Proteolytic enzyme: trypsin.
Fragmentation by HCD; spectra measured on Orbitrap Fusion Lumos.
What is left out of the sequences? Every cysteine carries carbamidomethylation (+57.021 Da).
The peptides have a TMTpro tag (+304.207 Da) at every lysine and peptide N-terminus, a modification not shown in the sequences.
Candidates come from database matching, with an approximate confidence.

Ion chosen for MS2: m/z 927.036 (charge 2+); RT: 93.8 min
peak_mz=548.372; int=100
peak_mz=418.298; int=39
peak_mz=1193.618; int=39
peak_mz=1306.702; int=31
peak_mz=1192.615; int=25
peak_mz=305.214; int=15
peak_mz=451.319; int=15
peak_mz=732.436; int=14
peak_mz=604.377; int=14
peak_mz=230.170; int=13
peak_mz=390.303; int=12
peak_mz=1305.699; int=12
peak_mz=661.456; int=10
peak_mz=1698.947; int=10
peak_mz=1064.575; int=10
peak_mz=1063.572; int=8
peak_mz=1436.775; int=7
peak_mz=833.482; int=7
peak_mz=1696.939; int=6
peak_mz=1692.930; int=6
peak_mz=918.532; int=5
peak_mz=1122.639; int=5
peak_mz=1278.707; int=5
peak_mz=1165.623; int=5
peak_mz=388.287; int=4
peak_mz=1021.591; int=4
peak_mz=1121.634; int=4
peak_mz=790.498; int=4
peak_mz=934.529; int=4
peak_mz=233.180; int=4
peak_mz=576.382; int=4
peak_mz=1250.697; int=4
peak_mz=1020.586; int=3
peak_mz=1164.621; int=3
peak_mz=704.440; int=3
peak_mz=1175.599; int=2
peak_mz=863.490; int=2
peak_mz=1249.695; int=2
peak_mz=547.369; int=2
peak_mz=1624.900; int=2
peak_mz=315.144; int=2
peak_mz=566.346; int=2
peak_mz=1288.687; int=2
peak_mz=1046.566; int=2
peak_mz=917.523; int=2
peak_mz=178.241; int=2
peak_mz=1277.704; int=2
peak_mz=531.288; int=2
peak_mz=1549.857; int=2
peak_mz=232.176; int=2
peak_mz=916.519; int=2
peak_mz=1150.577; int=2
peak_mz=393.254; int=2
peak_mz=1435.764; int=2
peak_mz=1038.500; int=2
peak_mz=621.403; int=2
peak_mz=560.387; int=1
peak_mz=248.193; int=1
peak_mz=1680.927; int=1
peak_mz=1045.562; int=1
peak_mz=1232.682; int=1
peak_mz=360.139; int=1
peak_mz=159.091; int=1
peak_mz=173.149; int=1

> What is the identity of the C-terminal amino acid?
K, lysine.

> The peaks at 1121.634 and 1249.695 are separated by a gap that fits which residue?
The spacing of 128.061 matches glutamine (Q), whose residue mass is 128.059.

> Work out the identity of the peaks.
Imm-W = 159.09, whole tag = 305.21, internal-WQ = 315.14, internal-TEE = 360.14, a1 = 390.30, b1 = 418.30, y1 = 451.32, y2 = 548.37, a2 = 576.38, b2 = 604.38, y3 = 661.46, a3 = 704.44, b3 = 732.44, y4 = 790.50, b4 = 833.48, b5-H2O = 916.52, b5-H2O+i = 917.52, b5 = 934.53, y6 = 1020.59, y6+i = 1021.59, b6-H2O = 1045.56, b6 = 1063.57, b6+i = 1064.58, y7 = 1121.63, y7+i = 1122.64, a7 = 1164.62, b7-NH3 = 1175.60, b7 = 1192.62, y8 = 1249.70, y8+i = 1250.70, a8 = 1277.70, b8 = 1305.70, y9 = 1435.76

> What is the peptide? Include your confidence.
* LWQTTEEIPK, 0.99